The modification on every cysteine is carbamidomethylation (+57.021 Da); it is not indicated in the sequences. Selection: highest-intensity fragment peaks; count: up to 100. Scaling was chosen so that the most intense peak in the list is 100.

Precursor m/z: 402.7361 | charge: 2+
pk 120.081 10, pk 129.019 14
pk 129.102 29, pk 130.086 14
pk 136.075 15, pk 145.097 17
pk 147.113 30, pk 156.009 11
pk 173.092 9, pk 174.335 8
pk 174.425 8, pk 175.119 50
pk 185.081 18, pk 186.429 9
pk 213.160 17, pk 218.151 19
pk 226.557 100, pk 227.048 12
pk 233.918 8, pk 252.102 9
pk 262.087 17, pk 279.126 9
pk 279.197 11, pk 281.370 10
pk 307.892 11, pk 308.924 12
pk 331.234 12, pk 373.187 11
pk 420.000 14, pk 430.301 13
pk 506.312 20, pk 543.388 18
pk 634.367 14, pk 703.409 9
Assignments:
147.11 → y1
218.15 → y2
331.23 → y3
430.30 → y4
543.39 → y5
703.41 → y6
262.09 → b2
129.10 → y1-H2O
130.09 → y1-NH3
ID: TCIVLAK [99%]
PTMs: only the fixed ones | Elemental formula: C35H65N9O10S | Calculated monoisotopic mass: 803.4575 Da | Precursor mass error: +0.2 ppm | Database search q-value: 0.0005 | Observed mass: 803.458 Da | Order taken from the database: none

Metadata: The material is from Fomitopsis pinicola. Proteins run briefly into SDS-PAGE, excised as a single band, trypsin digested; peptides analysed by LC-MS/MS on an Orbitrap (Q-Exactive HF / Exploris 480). The peptides result from digestion with trypsin. The instrument used was Orbitrap Exploris 480.